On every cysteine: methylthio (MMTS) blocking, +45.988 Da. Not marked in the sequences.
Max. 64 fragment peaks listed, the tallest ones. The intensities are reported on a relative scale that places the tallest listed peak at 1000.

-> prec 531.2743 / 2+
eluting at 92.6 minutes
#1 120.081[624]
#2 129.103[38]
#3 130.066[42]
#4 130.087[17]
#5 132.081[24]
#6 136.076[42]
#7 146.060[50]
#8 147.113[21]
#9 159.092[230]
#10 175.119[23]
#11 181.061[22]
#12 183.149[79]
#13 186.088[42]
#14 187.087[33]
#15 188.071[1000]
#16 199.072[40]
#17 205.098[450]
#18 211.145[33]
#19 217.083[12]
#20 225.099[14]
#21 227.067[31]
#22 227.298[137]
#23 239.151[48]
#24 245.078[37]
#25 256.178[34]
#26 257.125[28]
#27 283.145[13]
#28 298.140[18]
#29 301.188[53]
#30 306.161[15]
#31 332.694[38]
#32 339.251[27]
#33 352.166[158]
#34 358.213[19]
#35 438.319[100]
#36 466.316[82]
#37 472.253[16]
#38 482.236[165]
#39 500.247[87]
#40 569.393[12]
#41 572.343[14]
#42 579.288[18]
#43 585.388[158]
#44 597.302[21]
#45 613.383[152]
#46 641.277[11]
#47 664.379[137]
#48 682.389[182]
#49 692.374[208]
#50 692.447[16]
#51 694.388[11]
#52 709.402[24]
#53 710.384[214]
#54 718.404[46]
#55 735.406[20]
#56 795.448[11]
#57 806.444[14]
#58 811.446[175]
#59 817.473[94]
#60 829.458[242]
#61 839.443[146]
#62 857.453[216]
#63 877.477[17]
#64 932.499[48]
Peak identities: 120.081 -> Imm-F, 159.092 -> Imm-W, 183.149 -> internal PI-CO, 187.087 -> y1-H2O, 205.098 -> y1, 211.145 -> internal PI, 217.083 -> a2, 227.067 -> b2-H2O, 245.078 -> b2, 256.178 -> internal VR, 352.166 -> y2, 358.213 -> internal PIF, 466.316 -> internal VRPI, 472.253 -> a4, 482.236 -> b4-H2O, 500.247 -> b4, 579.288 -> b5-H2O, 597.302 -> b5, 682.389 -> a6, 692.374 -> b6-H2O, 710.384 -> b6, 718.404 -> y5, 817.473 -> y6, 829.458 -> a7, 839.443 -> b7-H2O, 857.453 -> b7, 932.499 -> y7
Peptide call: EDVRPIFW - very strong, 99%
Precursor error: -0.1 ppm; Backbone bonds with an ion: 7 of 7; Neutral mass: 1060.534 Da; Residues the ladder does not order: none

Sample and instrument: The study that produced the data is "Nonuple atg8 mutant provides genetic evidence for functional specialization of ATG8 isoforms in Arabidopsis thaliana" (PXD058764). The sample is from Arabidopsis thaliana. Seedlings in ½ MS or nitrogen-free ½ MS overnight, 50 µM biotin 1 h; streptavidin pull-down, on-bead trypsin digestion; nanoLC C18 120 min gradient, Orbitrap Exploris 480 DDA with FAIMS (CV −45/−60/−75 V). Conditions of this sample: strain: Col-0; material: seedlings, 7-day-old; extract: streptavidin pull-down of biotinylated proteins, on-bead trypsin digest. Enzyme used for proteolysis: trypsin. Run on Orbitrap Exploris 480, fragmented with HCD.